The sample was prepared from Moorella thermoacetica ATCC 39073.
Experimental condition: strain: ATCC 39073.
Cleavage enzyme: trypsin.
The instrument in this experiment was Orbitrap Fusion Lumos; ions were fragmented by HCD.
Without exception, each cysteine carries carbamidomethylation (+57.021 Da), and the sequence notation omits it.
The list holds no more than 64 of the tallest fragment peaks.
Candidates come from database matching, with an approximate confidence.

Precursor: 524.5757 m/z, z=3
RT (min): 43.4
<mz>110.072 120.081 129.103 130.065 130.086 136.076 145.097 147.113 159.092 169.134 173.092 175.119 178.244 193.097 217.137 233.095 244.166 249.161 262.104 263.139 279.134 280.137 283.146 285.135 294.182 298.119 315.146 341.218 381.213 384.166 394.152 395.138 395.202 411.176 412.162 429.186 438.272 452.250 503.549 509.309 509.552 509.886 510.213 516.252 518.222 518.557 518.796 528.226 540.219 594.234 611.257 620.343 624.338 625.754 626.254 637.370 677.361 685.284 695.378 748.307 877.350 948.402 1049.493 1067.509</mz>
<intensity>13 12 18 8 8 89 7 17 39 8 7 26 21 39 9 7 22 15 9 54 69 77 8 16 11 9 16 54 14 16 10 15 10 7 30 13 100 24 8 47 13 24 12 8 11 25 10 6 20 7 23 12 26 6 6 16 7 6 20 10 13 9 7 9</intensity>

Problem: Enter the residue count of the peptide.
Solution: Residue count: 14.

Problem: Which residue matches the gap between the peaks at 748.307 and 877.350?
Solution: With a residue mass of 129.043, glutamate (E) matches the gap of 129.043.

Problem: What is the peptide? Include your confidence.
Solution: GYFHNEEATAASFK [0.99]

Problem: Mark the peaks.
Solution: 110.072 [imm(H)] | 120.081 [imm(F)] | 129.103 [y1-H2O+] | 130.086 [y1-NH3+] | 136.076 [imm(Y)] | 147.113 [y1+] | 193.097 [a2+] | 294.182 [y2+] | 381.213 [y3+] | 452.250 [y4+] | 528.226 [internal FHNE] | 624.338 [y6+] | 677.361 [y7-H2O+] | 695.378 [y7+] | 748.307 [b6+] | 877.350 [b7+] | 948.402 [b8+] | 1049.493 [y10-H2O+] | 1067.509 [y10+]

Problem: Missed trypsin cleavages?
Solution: There are none.

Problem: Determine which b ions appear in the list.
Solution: b6, b7 and b8.